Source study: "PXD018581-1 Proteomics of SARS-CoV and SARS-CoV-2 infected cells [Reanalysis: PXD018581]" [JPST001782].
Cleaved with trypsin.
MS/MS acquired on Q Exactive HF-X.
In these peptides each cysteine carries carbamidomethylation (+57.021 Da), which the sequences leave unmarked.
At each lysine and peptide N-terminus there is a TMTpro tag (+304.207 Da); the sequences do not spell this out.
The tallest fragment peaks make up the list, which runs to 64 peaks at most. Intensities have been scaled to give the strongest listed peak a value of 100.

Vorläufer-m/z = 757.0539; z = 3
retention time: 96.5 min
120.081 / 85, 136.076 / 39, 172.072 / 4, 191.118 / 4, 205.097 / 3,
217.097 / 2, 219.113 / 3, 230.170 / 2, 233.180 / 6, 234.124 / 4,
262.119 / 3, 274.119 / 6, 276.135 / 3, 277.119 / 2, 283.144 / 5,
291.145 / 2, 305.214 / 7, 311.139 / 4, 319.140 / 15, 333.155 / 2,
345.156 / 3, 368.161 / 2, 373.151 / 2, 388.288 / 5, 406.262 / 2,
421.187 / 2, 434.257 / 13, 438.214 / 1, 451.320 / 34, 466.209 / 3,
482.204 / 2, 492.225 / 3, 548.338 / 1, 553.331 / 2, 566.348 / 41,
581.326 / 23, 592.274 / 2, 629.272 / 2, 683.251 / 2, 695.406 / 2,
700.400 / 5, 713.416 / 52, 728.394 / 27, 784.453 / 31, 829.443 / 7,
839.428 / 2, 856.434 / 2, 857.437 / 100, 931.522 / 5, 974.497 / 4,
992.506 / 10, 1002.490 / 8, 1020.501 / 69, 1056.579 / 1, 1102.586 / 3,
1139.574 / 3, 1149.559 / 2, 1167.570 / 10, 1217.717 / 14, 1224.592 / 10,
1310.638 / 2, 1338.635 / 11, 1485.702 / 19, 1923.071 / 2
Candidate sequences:
#1 EFFEYFGNFAFDK: confident, 99%
Backbone bonds with an ion: 12 of 12
Order not shown by the fragments: none
Fragment annotation:
857.437: b4
120.081: Imm-F
1020.501: b5
713.416: y3
566.348: y2
136.076: Imm-Y
451.320: y1
784.453: y4
728.394: b3
581.326: b2
1485.702: b9
319.140: int. FGN
434.257: b1
1338.635: b8
1167.570: b6
992.506: a5
1224.592: b7
1002.490: b5-H2O
829.443: a4
305.214: whole tag
700.400: a3
283.144: int. YF-CO
931.522: y5
172.072: int. GN
191.118: int. FA-CO
311.139: int. YF
234.124: int. NF-CO
205.097: int. FG
1139.574: a6
262.119: int. NF
1102.586: y7
219.113: int. FA
466.209: int. FGNF
482.204: int. YFGN
553.331: a2
368.161: int. YFG
1149.559: b6-H2O
695.406: y3-H2O
406.262: a1
1310.638: a8
277.119: int. FE
839.428: b4-H2O
333.155: int. NFA
548.338: y2-H2O